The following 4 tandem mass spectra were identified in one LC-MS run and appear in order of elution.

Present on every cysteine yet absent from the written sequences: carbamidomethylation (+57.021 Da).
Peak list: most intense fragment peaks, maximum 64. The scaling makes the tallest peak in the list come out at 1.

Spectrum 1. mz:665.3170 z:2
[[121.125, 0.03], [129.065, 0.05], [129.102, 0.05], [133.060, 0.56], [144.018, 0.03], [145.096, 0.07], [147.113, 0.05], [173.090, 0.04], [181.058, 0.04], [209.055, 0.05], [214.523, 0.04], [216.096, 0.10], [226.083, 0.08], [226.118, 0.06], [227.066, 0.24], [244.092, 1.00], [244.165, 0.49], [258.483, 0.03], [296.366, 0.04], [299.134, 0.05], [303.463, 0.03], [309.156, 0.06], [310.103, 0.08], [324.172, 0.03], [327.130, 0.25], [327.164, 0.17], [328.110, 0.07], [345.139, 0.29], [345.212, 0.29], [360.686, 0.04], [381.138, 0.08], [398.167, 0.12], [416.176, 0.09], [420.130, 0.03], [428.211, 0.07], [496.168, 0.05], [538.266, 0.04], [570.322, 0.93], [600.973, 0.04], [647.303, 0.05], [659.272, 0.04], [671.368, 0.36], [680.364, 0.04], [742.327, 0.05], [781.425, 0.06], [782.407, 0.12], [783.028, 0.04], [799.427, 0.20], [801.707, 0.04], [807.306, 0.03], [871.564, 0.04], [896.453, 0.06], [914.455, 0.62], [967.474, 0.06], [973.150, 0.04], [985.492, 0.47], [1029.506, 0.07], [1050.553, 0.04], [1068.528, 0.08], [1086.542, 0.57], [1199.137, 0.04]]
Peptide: DQTADQTPGATPK
Estimated confidence: very strong
Modified residues: none
Protein's organism: Homo sapiens
Matched peaks:
  244.092 b_2
  570.322 y_6
  914.455 y_9
  1086.542 y_11
  244.165 y_2
  985.492 y_10
  671.368 y_7
  345.139 b_3
  345.212 y_3
  327.130 b_3-H2O
  227.066 b_2-NH3
  799.427 y_8
  327.164 int(QTP)
  398.167 b_4-H2O
  782.407 y_8-NH3
  216.096 a_2
  416.176 b_4
  1068.528 y_11-H2O
  226.083 b_2-H2O
  145.096 int(TA-CO)
  328.110 b_3-NH3
  226.118 int(PGA)
  309.156 int(QTP-H2O)
  967.474 y_10-H2O
  781.425 y_8-H2O
  129.065 int(GA)
  129.102 y_1-H2O
  147.113 y_1
  173.090 int(TA)

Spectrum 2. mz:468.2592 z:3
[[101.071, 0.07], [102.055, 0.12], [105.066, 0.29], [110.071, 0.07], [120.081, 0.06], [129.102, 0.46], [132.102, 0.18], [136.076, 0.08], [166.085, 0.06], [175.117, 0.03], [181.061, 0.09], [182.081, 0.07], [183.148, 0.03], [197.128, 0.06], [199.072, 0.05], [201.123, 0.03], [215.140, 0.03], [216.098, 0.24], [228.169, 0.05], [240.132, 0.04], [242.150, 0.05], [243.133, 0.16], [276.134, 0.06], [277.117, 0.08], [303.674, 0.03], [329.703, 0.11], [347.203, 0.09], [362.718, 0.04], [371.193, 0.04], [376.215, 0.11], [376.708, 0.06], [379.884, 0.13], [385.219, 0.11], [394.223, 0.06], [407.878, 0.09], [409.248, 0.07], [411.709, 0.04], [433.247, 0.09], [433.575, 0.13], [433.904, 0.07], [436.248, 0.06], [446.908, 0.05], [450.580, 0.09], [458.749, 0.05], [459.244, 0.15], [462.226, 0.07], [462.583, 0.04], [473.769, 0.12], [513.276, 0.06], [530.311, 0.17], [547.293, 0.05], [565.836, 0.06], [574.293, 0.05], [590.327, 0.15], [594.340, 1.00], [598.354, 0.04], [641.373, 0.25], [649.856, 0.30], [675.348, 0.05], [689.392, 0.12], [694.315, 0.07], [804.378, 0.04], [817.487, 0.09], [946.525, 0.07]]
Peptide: SQGAIEKVKDATR
Estimated confidence: very strong
Modified residues: none
Protein's organism: Homo sapiens
Matched peaks:
  594.340 y_11++
  649.856 y_12-NH3++
  216.098 b_2
  530.311 y_9++
  590.327 y_5
  689.392 y_6
  473.769 y_8++
  102.055 E immonium
  347.203 y_3
  817.487 y_7
  946.525 y_8
  462.226 y_4
  101.071 Q immonium
  409.248 y_7++
  199.072 b_2-NH3
  242.150 int(GAI)
  371.193 int(GAIE)
  462.583 parent-NH3+++
  175.117 y_1

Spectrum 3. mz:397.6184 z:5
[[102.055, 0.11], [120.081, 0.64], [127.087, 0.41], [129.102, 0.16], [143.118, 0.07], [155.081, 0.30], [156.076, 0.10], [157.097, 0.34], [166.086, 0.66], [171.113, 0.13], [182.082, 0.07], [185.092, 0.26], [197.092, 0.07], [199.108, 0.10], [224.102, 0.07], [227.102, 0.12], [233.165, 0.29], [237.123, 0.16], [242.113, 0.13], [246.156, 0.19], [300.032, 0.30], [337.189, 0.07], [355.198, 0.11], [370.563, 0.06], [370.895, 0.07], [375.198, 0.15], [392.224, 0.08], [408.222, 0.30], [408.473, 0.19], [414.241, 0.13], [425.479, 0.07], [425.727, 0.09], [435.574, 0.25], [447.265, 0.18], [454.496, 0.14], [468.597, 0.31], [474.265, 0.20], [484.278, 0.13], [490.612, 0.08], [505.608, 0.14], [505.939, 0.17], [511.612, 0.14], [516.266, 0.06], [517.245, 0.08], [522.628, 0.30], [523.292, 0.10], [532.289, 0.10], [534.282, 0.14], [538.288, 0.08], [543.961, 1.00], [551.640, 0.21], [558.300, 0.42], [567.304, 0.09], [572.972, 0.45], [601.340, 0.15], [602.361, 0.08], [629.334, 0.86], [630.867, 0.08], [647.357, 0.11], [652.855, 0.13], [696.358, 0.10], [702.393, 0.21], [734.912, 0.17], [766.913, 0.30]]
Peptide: IGPSPEVVRKM[Oxidation]GDKVEAR
Estimated confidence: very strong
Modified residues: oxidation on M11
Protein's organism: Homo sapiens
Matched peaks:
  543.961 y_14+++
  572.972 y_15+++
  468.597 y_12+++
  766.913 y_13++
  435.574 y_11+++
  702.393 y_12++
  474.265 y_4
  246.156 y_2
  734.912 y_13-CH4SO++
  375.198 y_3
  511.612 y_13+++
  242.113 int(GPS)
  652.855 y_11++
  171.113 b_2
  102.055 E immonium
  355.198 b_4
  602.361 y_5
  337.189 b_4-H2O
  143.118 a_2
  224.102 int(GPS-H2O)
  516.266 y_9-H2O++

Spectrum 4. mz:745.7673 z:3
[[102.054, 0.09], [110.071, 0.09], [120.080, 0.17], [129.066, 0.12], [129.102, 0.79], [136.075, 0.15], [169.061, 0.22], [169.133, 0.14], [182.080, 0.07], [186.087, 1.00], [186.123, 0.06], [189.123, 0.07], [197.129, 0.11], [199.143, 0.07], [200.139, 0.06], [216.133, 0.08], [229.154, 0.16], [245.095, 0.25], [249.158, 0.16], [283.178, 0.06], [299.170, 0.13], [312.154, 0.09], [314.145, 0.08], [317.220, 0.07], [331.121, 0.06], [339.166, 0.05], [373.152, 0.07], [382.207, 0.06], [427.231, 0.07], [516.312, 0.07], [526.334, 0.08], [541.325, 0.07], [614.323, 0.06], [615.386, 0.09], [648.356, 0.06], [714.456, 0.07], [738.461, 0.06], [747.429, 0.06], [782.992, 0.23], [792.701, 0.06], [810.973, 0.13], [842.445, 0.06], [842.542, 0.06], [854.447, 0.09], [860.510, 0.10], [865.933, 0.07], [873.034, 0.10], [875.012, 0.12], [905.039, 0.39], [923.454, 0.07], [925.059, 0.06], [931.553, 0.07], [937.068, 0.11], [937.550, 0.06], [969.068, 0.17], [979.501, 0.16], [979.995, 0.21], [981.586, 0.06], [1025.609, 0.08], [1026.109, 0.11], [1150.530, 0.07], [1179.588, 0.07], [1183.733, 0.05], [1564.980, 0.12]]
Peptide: GQIGAPM[Oxidation]PGKVIDIKVVAGAKVA
Estimated confidence: very strong
Modified residues: oxidation on M7
Protein's organism: Homo sapiens
Matched peaks:
  186.087 b_2
  905.039 y_18++
  782.992 y_16++
  169.061 b_2-NH3
  969.068 y_20++
  299.170 b_3
  810.973 b_16++
  1564.980 y_16
  1026.109 y_21++ isotope
  937.068 y_20-CH4SO++
  873.034 y_18-CH4SO++
  860.510 b_17++
  615.386 y_7
  1025.609 y_21++
  427.231 b_5
  317.220 y_3
  373.152 int(GAPM[Oxidation])
  516.312 y_6
  714.456 y_8
  189.123 y_2
  931.553 y_19-H2O++
  283.178 int(PGK)
  842.542 y_9
  339.166 b_4-NH3
  1183.733 y_12

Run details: The biological material was derived from Homo sapiens. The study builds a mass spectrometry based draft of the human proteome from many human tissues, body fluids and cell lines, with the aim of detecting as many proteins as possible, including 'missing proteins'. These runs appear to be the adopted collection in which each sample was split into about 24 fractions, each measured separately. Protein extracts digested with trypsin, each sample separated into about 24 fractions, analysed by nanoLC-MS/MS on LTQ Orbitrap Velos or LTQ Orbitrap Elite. Tandem mass spectra were obtained by HCD.